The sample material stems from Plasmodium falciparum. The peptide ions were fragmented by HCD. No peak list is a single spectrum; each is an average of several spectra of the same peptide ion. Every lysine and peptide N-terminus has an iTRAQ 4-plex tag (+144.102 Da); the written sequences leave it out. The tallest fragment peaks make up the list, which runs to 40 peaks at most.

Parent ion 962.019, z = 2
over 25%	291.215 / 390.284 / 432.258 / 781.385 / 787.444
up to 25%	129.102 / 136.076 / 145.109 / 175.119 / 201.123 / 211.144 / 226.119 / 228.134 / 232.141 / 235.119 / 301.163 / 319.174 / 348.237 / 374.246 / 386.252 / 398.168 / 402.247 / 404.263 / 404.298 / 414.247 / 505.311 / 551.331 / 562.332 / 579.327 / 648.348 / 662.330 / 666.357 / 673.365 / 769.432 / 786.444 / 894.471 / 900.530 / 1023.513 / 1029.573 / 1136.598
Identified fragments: 291.215 y1; 390.284 y2; 505.311 y3; 562.332 y4; 787.444 y6; 900.530 y7; 1029.573 y8; 232.141 b1; 319.174 b2; 432.258 b3; 579.327 b4; 666.357 b5; 781.385 b6; 894.471 b7; 1023.513 b8; 1136.598 b9; 673.365 y5-NH3; 769.432 y6-H2O; 301.163 b2-H2O; 414.247 b3-H2O; 648.348 b5-H2O; 404.263 a3; 551.331 a4; 201.123 internal SI; 211.144 internal IP; 226.119 internal PQ; 398.168 internal PQGD; 145.109 tag ion
Rank 1: SSIFSDLEIPQGDVK (confident)
Mods: only the fixed ones; Elemental formula: C80[13C]6H139N19[15N]2O28; Calculated monoisotopic mass: 1922.0240 Da; Residues the ladder does not order: P10-Q11